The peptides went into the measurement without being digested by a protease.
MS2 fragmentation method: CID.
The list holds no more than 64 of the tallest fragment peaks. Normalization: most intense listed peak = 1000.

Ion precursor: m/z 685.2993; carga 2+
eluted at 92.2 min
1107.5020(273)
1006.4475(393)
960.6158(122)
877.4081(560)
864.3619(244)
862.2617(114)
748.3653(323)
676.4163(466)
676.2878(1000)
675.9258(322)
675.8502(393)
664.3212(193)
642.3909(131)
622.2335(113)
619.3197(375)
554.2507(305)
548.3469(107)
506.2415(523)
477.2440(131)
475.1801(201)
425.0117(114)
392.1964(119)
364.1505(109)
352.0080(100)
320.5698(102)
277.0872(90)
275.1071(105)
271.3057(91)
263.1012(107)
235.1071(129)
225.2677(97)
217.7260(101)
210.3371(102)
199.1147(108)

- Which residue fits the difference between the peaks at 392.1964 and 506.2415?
  Observed difference: 114.0451. Matching residue: asparagine (N). Residue mass: 114.0429.

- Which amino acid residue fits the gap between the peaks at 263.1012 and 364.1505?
  They sit 101.0493 apart, and that matches threonine (T) (residue mass 101.0477).

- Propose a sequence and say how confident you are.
  DFTEEEINNMK
Conf.: 99%

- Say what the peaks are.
  235.11 a2 | 263.10 b2 | 364.15 b3 | 392.20 y3 | 475.18 b4-H2O | 506.24 y4 | 554.25 y9 2+ | 619.32 y5 | 622.23 b5 | 676.29 prec-H2O 2+ | 748.37 y6 | 864.36 b7 | 877.41 y7 | 1006.45 y8 | 1107.50 y9